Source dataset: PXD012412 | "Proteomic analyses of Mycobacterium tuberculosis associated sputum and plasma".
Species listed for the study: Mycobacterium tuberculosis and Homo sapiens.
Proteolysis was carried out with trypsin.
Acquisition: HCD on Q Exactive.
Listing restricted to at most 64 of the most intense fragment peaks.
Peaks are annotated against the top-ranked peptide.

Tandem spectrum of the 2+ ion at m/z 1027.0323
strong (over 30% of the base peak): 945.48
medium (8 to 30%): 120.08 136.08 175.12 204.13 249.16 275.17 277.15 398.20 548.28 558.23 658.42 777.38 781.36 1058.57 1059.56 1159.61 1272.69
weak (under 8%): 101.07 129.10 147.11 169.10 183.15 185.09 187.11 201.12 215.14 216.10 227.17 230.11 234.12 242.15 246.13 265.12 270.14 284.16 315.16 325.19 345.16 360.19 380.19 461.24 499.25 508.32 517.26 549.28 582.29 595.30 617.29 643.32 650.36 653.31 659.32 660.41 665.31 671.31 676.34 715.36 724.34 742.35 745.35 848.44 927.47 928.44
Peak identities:
147.11 → y_1 +K
204.13 → y_2 +G
275.17 → y_3 +A
548.28 → y_5 +C[+57.0215]L
676.34 → y_6 +Q
777.38 → y_7 +T
848.44 → y_8 +A
945.48 → y_9 +P
1058.57 → y_10 +L
1159.61 → y_11 +T
1272.69 → y_12 +L
277.15 → b_2 +LY
653.31 → b_6
129.10 → y_1-H2O
187.11 → y_2-NH3
659.32 → y_6-NH3
927.47 → y_9-H2O
928.44 → y_9-NH3
360.19 → b_3-H2O
461.24 → b_4-H2O
249.16 → a_2
169.10 → internal PA
215.14 → internal LT
216.10 → internal SQ
230.11 → internal TQ
242.15 → internal QL
265.12 → internal YT
270.14 → internal PAT
345.16 → internal C[+57.0215]LA
398.20 → internal PATQ
558.23 → internal PATQC[+57.0215]
671.31 → internal PATQC[+57.0215]L
101.07 → imm Q
136.08 → imm Y
Sequences that fit: {"LYTTSSQLTLPATQC[+57.0215]LAGK": "almost certain"}
Chemical formula: C89H149N23O30S
Calculated monoisotopic mass: 2052.0561 Da
Precursor error: -3.0 ppm
Intensity explained: 72%
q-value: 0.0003
Taxon: Homo sapiens
Neutral mass: 2052.050 Da
Specificity: one end was not made by the enzyme
Order not fixed by the main ion series: L1-Y2, T3-S6, C15-L16